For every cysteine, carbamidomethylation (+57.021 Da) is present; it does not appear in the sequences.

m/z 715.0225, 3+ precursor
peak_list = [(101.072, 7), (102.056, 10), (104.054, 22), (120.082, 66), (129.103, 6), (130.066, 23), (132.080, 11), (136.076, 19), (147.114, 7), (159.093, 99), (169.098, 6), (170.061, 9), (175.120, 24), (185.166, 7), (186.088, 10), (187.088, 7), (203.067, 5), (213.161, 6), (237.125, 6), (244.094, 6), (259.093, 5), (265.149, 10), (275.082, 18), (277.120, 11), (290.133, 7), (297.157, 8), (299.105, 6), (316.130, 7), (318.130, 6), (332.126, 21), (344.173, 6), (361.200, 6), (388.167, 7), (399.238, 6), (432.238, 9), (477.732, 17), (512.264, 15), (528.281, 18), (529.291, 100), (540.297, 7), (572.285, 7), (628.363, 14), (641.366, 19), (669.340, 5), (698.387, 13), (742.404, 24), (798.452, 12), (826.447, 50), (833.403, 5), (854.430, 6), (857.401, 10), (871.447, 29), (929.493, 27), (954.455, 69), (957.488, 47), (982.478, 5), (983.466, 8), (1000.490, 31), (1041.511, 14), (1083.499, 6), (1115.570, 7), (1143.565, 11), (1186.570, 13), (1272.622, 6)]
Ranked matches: {"RLEEIGQMWEENVPAWR": "99%"}
Modified residues: none
Monoisotopic mass: 2142.0317 Da
Precursor error: +6.5 ppm
Explained intensity: 65%
Backbone bonds with an ion: 14 of 16
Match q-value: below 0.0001
Explained peaks: 175.120 = y1 | 361.200 = y2 | 432.238 = y3 | 529.291 = y4 | 265.149 = y4(2+) | 628.363 = y5 | 742.404 = y6 | 871.447 = y7 | 1000.490 = y8 | 1186.570 = y9 | 399.238 = b3 | 528.281 = b4 | 641.366 = b5 | 698.387 = b6 | 826.447 = b7 | 957.488 = b8 | 1143.565 = b9 | 572.285 = b9(2+) | 1272.622 = b10 | 344.173 = y2-17 | 512.264 = y4-17 | 982.478 = y8-18 | 983.466 = y8-17 | 798.452 = a7 | 929.493 = a8 | 1115.570 = a9 | 169.098 = int(PA) | 186.088 = int(GQ) | 244.094 = int(EN) | 259.093 = int(EE) | 290.133 = int(MW-28) | 316.130 = int(WE) | 318.130 = int(MW) | 101.072 = imm. Q | 102.056 = imm. E | 104.054 = imm. M | 159.093 = imm. W

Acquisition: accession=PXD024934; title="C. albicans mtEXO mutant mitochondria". The sample analysed here came from Candida albicans. The sample: material: isolated mitochondria; extract: FASP trypsin digest. The digest was prepared with trypsin. Precursors were fragmented using HCD; instrument: LTQ Orbitrap Elite.